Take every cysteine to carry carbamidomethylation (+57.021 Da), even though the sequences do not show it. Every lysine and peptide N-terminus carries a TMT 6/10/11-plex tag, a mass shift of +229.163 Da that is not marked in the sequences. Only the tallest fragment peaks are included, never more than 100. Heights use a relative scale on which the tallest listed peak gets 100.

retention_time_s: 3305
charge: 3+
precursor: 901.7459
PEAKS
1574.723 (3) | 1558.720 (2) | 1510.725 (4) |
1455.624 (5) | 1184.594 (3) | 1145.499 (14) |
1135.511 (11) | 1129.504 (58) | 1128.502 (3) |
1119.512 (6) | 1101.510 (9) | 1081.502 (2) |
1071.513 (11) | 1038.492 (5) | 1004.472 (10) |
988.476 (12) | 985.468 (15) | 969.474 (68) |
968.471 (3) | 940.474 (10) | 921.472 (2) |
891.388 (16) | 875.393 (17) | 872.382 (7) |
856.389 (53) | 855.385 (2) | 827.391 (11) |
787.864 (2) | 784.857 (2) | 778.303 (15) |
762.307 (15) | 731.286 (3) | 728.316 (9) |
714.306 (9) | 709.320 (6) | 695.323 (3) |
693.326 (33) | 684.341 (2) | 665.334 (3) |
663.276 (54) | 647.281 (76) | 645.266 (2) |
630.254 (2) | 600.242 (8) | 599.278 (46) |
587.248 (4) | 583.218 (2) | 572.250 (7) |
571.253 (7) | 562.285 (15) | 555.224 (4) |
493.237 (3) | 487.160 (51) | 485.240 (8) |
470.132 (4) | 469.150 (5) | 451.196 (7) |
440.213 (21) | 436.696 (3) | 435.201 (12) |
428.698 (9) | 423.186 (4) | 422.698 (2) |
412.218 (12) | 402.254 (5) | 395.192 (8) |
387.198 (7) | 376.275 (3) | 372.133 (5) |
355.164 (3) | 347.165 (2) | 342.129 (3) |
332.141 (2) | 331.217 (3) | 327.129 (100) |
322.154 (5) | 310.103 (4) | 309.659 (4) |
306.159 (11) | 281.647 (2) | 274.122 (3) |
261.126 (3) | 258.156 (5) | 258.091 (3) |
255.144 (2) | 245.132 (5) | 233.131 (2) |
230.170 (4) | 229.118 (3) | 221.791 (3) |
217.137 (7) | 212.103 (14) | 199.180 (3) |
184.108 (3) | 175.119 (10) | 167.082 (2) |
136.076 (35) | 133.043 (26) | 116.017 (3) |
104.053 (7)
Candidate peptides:
#1 TACMYICPNDLMILDPDEM[+15.9949]R (leaning)
#2 TACMYICPNDLM[+15.9949]ILDPDEMR (doubtful)
Positional isomers that this scan does not fully resolve.
Protein: Adenylyl-sulfate reductase subunit beta (aprB, A0A6P1ZM66) | Position in protein: 19-38 | Measured neutral mass: 2702.216 Da
What each peak is, taking the likeliest candidate: M immonium at 104.053 | C(cam) immonium at 133.043 | Y immonium at 136.076 | y1+ at 175.119 | intact tag at 230.170 | y2-CH4SO+ at 258.156 | y2+ at 322.154 | PND internal at 327.129 | b1+ at 331.217 | y5++ at 332.141 | PDE internal at 342.129 | CPN internal at 372.133 | y3-CH4SO+ at 387.198 | b2+ at 402.254 | PNDL internal at 440.213 | y3+ at 451.196 | CPND internal at 487.160 | b3+ at 562.285 | PNDLM internal at 571.253 | y5-CH4SO+ at 599.278 | y5-H2O+ at 645.266 | y5+ at 663.276 | a4+ at 665.334 | PNDLMI internal at 684.341 | b4+ at 693.326 | y6-CH4SO+ at 714.306 | y6+ at 778.303 | y13++ at 787.864 | y7-CH4SO+ at 827.391 | b5+ at 856.389 | y7+ at 891.388 | y8-CH4SO+ at 940.474 | b6+ at 969.474 | y8+ at 1004.472 | y9-CH4SO+ at 1071.513 | a7+ at 1101.510 | b7+ at 1129.504 | y9+ at 1135.511 | y10-CH4SO+ at 1184.594 | b10+ at 1455.624 | y13-CH4SO+ at 1510.725 | y13+ at 1574.723

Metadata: Species: Oceanidesulfovibrio marinus. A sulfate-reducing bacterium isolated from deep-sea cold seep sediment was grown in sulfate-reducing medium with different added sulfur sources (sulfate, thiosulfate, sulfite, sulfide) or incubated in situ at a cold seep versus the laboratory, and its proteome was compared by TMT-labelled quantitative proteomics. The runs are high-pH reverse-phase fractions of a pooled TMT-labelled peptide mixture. The sample: run type: fraction series; strain: CS1; material: cells. The proteins were cleaved with trypsin. Peptides were fragmented with HCD and the spectra were recorded on Q Exactive Plus.